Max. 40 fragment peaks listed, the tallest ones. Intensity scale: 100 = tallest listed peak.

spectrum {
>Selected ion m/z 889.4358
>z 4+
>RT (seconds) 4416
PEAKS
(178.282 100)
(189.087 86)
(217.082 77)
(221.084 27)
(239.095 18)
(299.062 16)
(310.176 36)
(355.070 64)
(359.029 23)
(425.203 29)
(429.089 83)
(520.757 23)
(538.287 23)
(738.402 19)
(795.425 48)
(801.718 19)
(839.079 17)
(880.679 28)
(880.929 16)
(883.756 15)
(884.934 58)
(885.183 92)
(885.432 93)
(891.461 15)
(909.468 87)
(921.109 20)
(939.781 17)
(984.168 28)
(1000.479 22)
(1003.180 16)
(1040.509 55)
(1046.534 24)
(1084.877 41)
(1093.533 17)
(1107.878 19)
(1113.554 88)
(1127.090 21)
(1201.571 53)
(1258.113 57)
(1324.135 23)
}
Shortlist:
1) SESDSVFDQHGITVLVDKESLDIMNGTVIDYK [strong]
Modified residues: none; Chemical formula: C154H244N38O56S; Calculated mass: 3553.7134 Da; Precursor mass error: +0.2 ppm; Cleavages seen: 11 of 31; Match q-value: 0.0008; Residues whose order the peaks leave open: S1-E2, S3-V6, F7-I12, T13-D22, T27-V28, Y31-K32
Interpreted peaks:
189.087  a2
217.082  b2
310.176  y2
425.203  y3
520.757  y9²⁺
538.287  y4
738.402  y6
795.425  y7
839.079  b23³⁺
884.934  precursor-H2O⁴⁺
885.183  precursor-NH3⁴⁺
885.432  precursor-NH3⁴⁺ iso1
891.461  y8-H2O
909.468  y8
939.781  b26³⁺
984.168  y26³⁺
1040.509  y9
1113.554  y30³⁺
1127.090  y20²⁺
1201.571  b22²⁺
1258.113  b23²⁺

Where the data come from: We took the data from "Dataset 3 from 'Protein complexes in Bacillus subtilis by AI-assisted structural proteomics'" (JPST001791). Organism(s): Bacillus subtilis subsp. subtilis str. 168. Recorded for this sample: strain: 168; material: cells, soluble proteome; treatment: in-cell crosslinking with DSSO; extract: crosslinked peptides enriched by cation exchange and size exclusion chromatography. The digest was prepared with trypsin. The experiment used Orbitrap Fusion Lumos as its mass spectrometer.